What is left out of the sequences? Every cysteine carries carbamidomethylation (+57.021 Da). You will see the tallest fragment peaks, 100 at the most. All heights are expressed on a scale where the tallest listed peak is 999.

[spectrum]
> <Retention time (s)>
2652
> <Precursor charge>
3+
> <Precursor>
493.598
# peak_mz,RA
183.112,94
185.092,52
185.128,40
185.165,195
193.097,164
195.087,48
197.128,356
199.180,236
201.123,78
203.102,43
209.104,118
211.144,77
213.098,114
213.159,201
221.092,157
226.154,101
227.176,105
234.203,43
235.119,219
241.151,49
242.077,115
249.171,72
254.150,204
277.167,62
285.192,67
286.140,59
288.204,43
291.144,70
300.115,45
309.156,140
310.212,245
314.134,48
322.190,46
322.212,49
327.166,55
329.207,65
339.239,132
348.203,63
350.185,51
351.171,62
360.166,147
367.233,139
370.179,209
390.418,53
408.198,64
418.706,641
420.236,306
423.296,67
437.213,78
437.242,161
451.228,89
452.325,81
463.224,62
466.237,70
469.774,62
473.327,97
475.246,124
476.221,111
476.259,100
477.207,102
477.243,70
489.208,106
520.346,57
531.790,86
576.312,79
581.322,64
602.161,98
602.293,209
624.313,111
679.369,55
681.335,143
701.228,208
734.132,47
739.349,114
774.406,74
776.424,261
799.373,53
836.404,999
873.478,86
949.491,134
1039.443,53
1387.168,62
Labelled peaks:
ion	m/z
y(7)	836.404
y(7)++	418.706
y(11)+++	420.236
internal-PVI	310.212
y(5)	602.293
y(6)++	370.179
internal-GPV	254.150
a(2)	193.097
b(2)	221.092
y(3)	360.166
internal-PHLEFG	681.335
internal-GPVI	367.233
y(8)	949.491
y(8)++	475.246
y(6)	739.349
y(2)	213.098
internal-PHLEF	624.313
y(4)	489.208
y(9)++	531.790
internal-PHLE	477.243
y(8)-H2O++	466.237
internal-PVII	423.296
y(10)++	581.322
internal-IPH	348.203
internal-PVIIP	520.346
y(2)-H2O	195.087
Rank 1: YGPVIIPHLEFGH
How sure: very high
Modified residues: none
Elemental formula: C72H103N17O17
Matched intensity: 47%
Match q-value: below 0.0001
From protein: WW domain-containing protein (CTHT_0053840, G0SBJ9)
Location: 1266-1278
Residues whose order the peaks leave open: Y1-G2, G12-H13

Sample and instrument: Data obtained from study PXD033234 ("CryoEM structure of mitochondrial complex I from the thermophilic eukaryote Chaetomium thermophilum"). Organism: Thermochaetoides thermophila. Purified complex I reduced with TCEP, alkylated with IAA, digested on S-Trap, C18 desalted; nanoLC on 50 cm C18 column, 45 min gradient, Orbitrap Fusion Lumos data-dependent HCD. Conditions of this sample: material: purified mitochondrial complex I. Digestion enzyme: trypsin. MS/MS on Orbitrap Fusion Lumos, fragmentation by HCD.